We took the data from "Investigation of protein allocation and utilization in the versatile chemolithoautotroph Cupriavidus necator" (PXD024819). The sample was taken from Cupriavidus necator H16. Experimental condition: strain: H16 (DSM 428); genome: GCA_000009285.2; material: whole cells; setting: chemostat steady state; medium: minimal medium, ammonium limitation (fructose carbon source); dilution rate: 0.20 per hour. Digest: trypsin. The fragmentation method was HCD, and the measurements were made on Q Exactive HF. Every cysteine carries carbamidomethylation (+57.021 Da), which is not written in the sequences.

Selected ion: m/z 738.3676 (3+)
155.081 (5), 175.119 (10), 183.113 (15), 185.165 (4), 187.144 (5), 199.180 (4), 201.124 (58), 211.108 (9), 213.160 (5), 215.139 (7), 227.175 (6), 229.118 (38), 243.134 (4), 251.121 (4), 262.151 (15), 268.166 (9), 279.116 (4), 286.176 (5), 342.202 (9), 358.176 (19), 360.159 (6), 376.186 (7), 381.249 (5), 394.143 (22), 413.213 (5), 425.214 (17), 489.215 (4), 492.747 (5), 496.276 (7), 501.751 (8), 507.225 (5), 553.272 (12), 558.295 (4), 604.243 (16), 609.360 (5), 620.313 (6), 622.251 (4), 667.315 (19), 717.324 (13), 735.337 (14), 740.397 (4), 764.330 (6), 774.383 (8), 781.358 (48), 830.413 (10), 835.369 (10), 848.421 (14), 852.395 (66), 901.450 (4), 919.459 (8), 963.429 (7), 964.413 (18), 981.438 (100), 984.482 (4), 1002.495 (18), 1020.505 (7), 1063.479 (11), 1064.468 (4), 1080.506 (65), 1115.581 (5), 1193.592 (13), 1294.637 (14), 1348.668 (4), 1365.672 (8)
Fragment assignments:
981.44  y8
852.40  y7
1080.51  y9
201.12  a2
781.36  y6
229.12  b2
394.14  internal-FMD
667.32  y5
358.18  b3-H2O
964.41  y8-NH3
1002.50  b9-H2O
425.21  y3
604.24  b5-H2O
262.15  y2
735.34  b6
848.42  b7
1294.64  y11
1193.59  y10
717.32  b6-H2O
553.27  y4
1063.48  y9-NH3
175.12  y1
835.37  y7-NH3
830.41  b7-H2O
342.20  internal-DLL
211.11  b2-H2O
268.17  internal-LAT-H2O
919.46  b8
1365.67  y12
215.14  internal-TL
963.43  y8-H2O
376.19  b3
1020.51  b9
227.18  internal-LL
764.33  y6-NH3
360.16  internal-MDL
1115.58  b10-H2O
286.18  internal-LAT
507.23  b4
187.14  internal-TL-CO
213.16  internal-LV
622.25  b5
185.17  internal-LV-CO
901.45  b8-H2O
489.22  b4-H2O
984.48  y17-NH3(2+)
199.18  internal-LL-CO
279.12  internal-FM
251.12  internal-FM-CO
Peptide matches:
1) EVFMDLLATLVEANNQYSR, probability 99%
Elemental formula: C97H153N25O32S
Precursor error: -1.1 ppm
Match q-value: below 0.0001
Order not shown by the fragments: E1-V2